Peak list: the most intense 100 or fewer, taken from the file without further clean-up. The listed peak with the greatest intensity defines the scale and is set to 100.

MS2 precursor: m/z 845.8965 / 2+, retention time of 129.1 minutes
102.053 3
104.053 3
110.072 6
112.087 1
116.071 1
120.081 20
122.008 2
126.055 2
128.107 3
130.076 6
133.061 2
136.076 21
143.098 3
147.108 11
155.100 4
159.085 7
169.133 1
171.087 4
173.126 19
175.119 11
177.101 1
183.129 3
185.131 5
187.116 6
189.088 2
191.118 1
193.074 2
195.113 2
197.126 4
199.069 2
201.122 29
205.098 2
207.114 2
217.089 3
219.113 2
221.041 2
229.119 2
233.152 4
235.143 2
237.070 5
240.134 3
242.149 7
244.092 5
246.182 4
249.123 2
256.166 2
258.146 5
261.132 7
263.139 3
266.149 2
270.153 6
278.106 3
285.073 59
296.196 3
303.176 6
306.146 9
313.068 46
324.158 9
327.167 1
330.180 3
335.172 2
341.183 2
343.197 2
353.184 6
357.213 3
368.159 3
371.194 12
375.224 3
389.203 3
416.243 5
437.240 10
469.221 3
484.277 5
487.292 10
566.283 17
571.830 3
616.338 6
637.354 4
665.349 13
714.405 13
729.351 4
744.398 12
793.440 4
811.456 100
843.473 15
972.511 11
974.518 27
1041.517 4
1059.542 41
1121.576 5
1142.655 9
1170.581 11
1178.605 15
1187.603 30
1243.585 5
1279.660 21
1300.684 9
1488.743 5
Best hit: C[+45.9877]YVTGFYPPEIEVK - very high
Theoretical neutral mass: 1689.7783 Da; Error: +0.1 ppm; Intensity explained: 54%; Neutral mass: 1689.778 Da
Fragment assignments: 102.053 (immonium E), 120.081 (immonium F), 122.008 (a1+), 136.076 (immonium Y), 177.101 (GF-CO internal), 195.113 (PP internal), 201.122 (VT internal), 205.098 (GF internal), 229.119 (EV internal), 235.143 (YV-CO internal), 240.134 (VTG-H2O internal), 246.182 (y2+), 258.146 (VTG internal), 263.139 (YV internal), 285.073 (a2+), 306.146 (TGF internal), 313.068 (b2+), 324.158 (PPE internal), 357.213 (y3-H2O+), 368.159 (GFY internal), 375.224 (y3+), 437.240 (PPEI internal), 566.283 (PPEIE internal), 665.349 (PPEIEV internal), 714.405 (y6+), 793.440 (y7-H2O+), 811.456 (y7+), 974.518 (y8+), 1121.576 (y9+), 1178.605 (y10+), 1279.660 (y11+)

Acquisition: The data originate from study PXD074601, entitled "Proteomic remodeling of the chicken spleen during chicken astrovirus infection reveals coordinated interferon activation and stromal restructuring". The sample comes from Gallus gallus. Peptides were generated by digestion with trypsin. The instrument in this experiment was Q Exactive.